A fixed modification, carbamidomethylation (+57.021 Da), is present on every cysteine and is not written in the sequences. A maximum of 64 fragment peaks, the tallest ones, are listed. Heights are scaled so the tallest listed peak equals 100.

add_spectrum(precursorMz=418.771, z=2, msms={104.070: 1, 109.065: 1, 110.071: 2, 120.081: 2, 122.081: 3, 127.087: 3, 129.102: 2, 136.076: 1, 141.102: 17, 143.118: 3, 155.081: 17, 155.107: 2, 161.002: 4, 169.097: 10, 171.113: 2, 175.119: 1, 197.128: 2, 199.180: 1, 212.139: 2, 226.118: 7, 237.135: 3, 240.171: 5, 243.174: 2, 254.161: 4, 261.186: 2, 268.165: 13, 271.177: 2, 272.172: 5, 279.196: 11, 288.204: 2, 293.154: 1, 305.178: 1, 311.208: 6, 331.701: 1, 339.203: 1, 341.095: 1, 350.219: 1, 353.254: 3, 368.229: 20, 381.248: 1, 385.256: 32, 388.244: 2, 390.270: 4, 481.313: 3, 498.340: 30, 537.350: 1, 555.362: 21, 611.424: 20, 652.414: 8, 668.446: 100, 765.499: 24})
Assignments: y2 +RL at 288.204, y3 +P at 385.256, y4 +I at 498.340, y5 +I at 611.424, y6 +G at 668.446, y7 +P at 765.499, b2 +AP at 169.097, b3 +G at 226.118, b4 +I at 339.203, y2-17 at 271.177, y3-17 at 368.229, y4-17 at 481.313, a2 at 141.102, a4 at 311.208, int PG-28 at 127.087, int GI-28 at 143.118, int PG at 155.081, int GI at 171.113, int PR at 254.161, int PGI at 268.165, int PGII at 381.248
Likeliest peptide: APGIIPRL
Conf.: 99%
Molecular formula: C39H69N11O9
Bonds covered: 6 of 7
Source protein: ATP synthase subunit alpha, mitochondrial (atp-1, Q9XXK1)
Position in protein: 161-168
Organism: Caenorhabditis elegans
Precursor neutral mass: 835.527 Da
Stretches of unproven order: R7-L8

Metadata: This one is from Caenorhabditis elegans. Recorded for this sample: strain: syp-4::ha(ie29); gfp::cosa-1(meIs8); genotype: HA-tagged SYP-4, GFP-tagged COSA-1; material: meiotic nuclei from germline; time: young adult (48 hours after L1); medium: peptone-enriched nematode growth medium with E. coli OP50; treatment: bait: anti-HA antibody (SYP-4::HA); extract: anti-HA immunoprecipitation, in-gel digestion. Protease: chymotrypsin.